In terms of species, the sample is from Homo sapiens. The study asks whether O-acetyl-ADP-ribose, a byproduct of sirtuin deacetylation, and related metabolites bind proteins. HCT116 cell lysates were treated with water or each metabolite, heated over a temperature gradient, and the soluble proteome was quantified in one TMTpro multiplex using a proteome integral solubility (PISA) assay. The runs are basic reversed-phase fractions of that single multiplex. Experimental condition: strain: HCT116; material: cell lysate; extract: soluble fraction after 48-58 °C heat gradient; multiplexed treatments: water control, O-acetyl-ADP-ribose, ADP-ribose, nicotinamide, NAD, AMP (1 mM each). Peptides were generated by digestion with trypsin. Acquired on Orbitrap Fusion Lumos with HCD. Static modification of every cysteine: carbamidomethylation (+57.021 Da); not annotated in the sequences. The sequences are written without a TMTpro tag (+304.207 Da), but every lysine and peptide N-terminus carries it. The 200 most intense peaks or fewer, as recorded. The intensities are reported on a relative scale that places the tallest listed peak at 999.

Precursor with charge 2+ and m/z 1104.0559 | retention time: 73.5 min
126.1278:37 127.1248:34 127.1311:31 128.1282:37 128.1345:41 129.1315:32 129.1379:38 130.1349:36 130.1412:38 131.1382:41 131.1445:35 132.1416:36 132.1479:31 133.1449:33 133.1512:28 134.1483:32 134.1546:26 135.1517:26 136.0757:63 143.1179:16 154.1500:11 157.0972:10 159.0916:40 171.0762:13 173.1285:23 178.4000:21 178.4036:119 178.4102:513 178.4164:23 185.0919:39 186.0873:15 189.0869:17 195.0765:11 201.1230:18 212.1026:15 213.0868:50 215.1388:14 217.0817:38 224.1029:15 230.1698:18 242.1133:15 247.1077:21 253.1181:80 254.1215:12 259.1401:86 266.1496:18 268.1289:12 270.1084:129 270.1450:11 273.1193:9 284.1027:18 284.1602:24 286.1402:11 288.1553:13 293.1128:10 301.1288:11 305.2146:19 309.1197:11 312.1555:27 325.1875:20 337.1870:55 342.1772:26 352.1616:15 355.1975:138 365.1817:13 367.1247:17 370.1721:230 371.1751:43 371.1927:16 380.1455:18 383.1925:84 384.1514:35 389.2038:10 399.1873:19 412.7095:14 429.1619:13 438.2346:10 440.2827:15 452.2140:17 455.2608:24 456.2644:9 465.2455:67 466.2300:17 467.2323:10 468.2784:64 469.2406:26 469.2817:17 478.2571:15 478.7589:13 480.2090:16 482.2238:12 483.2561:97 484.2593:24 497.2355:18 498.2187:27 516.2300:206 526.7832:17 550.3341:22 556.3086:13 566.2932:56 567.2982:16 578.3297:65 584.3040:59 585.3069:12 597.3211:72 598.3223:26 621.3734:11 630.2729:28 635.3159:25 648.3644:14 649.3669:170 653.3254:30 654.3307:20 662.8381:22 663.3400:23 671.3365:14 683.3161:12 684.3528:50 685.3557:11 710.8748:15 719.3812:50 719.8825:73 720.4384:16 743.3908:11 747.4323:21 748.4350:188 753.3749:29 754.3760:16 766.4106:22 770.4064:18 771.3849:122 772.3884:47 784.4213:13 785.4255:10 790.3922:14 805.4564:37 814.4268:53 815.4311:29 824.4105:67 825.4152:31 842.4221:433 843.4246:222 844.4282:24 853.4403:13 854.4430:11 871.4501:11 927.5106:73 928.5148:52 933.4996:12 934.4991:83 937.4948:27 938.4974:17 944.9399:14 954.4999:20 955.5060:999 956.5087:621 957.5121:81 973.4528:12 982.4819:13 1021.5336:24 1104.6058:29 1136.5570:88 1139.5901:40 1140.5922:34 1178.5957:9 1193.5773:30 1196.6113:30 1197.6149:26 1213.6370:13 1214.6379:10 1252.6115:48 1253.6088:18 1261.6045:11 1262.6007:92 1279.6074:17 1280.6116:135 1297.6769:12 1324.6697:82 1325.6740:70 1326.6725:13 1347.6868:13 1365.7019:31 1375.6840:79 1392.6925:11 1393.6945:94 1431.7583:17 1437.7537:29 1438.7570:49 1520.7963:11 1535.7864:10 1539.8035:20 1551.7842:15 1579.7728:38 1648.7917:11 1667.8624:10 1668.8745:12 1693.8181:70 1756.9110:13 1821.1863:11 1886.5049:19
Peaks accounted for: 126.13 tag reporter | 127.12 tag reporter | 127.13 tag reporter | 128.13 tag reporter | 128.13 tag reporter | 129.13 tag reporter | 129.14 tag reporter | 130.13 tag reporter | 130.14 tag reporter | 131.14 tag reporter | 131.14 tag reporter | 132.14 tag reporter | 132.15 tag reporter | 133.14 tag reporter | 133.15 tag reporter | 134.15 tag reporter | 134.15 tag reporter | 135.15 tag reporter | 136.08 immonium Y | 224.10 PSG-H2O internal | 242.11 PSG internal | 253.12 y2+ | 254.12 y2+ iso1 | 270.15 SLS-H2O internal | 273.12 SGQ internal | 288.16 SLS internal | 305.21 intact tag | 355.20 LPSG internal | 370.17 PSGQ internal | 371.18 PSGQ internal iso1 | 380.15 SEY internal | 389.20 TSLS internal | 440.28 a1+ | 468.28 b1+ | 469.28 b1+ iso1 | 483.26 PSGQL internal | 484.26 PSGQL internal iso1 | 584.30 PSGQLT internal | 585.31 PSGQLT internal iso1 | 597.32 b2+ | 598.32 b2+ iso1 | 684.35 b3+ | 685.36 b3+ iso1 | 743.39 a4+ | 753.37 b4-H2O+ | 754.38 b4-H2O+ iso1 | 771.38 b4+ | 772.39 b4+ iso1 | 814.43 a5+ | 815.43 a5+ iso1 | 824.41 b5-H2O+ | 825.42 b5-H2O+ iso1 | 842.42 b5+ | 843.42 b5+ iso1 | 844.43 b5+ iso2 | 927.51 a6+ | 928.51 a6+ iso1 | 937.49 b6-H2O+ | 938.50 b6-H2O+ iso1 | 955.51 b6+ | 956.51 b6+ iso1 | 957.51 b6+ iso2 | 1139.59 b8+ | 1140.59 b8+ iso1 | 1178.60 b9-H2O+ | 1196.61 b9+ | 1197.61 b9+ iso1 | 1252.61 y12+ | 1253.61 y12+ iso1 | 1324.67 b10+ | 1325.67 b10+ iso1 | 1326.67 b10+ iso2 | 1347.69 y13-H2O+ | 1365.70 y13+ | 1437.75 b11+ | 1438.76 b11+ iso1 | 1520.80 b12-H2O+
Peptide: YESSALPSGQLTSLSEYA (0.99)
Modified residues: only the fixed ones
Molecular formula: C91[13C]7H152N20[15N]2O35
Mass error: +0.3 ppm
Share of listed intensity explained: 55%
Bond coverage: 11 of 17
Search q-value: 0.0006
Species: Homo sapiens
Measured neutral mass: 2206.097 Da
Order not fixed by the main ion series: P7-S8, T12-E16, Y17-A18